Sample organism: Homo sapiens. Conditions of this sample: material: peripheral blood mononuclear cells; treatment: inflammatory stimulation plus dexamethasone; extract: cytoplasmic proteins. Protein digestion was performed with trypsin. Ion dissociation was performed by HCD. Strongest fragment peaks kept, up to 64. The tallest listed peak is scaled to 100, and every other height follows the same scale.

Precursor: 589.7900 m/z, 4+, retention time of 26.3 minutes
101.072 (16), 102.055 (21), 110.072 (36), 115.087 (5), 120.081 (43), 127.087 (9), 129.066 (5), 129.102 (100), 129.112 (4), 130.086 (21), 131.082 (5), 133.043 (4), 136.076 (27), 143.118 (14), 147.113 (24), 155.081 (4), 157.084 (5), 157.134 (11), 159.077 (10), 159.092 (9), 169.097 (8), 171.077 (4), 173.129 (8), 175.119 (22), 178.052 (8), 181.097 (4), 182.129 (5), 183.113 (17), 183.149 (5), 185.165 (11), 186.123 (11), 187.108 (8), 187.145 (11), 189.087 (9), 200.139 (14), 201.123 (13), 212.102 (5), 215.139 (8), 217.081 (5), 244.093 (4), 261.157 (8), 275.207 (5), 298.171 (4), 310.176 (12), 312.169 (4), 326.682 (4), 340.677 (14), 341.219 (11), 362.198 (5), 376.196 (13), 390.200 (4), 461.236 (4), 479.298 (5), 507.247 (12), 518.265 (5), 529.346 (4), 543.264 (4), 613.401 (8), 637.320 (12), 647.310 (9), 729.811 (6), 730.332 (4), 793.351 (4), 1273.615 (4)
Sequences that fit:
#1 LSREHGAFDAVKC[+57.0215]THWAEGGK (99%)
Chemical formula: C102H154N32O31S; Order not fixed by the main ion series: L1-S2, R3-H5, F8-D9, A10-H15
Fragment annotation:
101.072 16 unknown
102.055 21 imm. E
110.072 36 imm. H
115.087 5 unknown
120.081 43 imm. F
127.087 9 unknown
129.066 5 unknown
129.102 100 y1-H2O+
129.112 4 imm. R
130.086 21 y1-NH3+
131.082 5 y3++
133.043 4 imm. C(cam)
136.076 27 unknown
143.118 14 unknown
147.113 24 y1+
155.081 4 unknown
157.084 5 unknown
157.134 11 unknown
159.077 10 unknown
159.092 9 imm. W
169.097 8 unknown
171.077 4 unknown
173.129 8 a2+
175.119 22 unknown
178.052 8 unknown
181.097 4 unknown
182.129 5 unknown
183.113 17 b2-H2O+
183.149 5 unknown
185.165 11 unknown
186.123 11 y2-H2O+
187.108 8 y2-NH3+
187.145 11 unknown
189.087 9 unknown
200.139 14 unknown
201.123 13 b2+
212.102 5 unknown
215.139 8 unknown
217.081 5 unknown
244.093 4 EGG internal
261.157 8 y3+
275.207 5 unknown
298.171 4 unknown
310.176 12 unknown
312.169 4 b5++
326.682 4 unknown
340.677 14 b6++
341.219 11 unknown
362.198 5 unknown
376.196 13 b7++
390.200 4 y4+
461.236 4 y5+
479.298 5 unknown
507.247 12 b9++
518.265 5 unknown
529.346 4 unknown
543.264 4 unknown
613.401 8 unknown
637.320 12 unknown
647.310 9 y6+
729.811 6 unknown
730.332 4 unknown
793.351 4 unknown
1273.615 4 unknown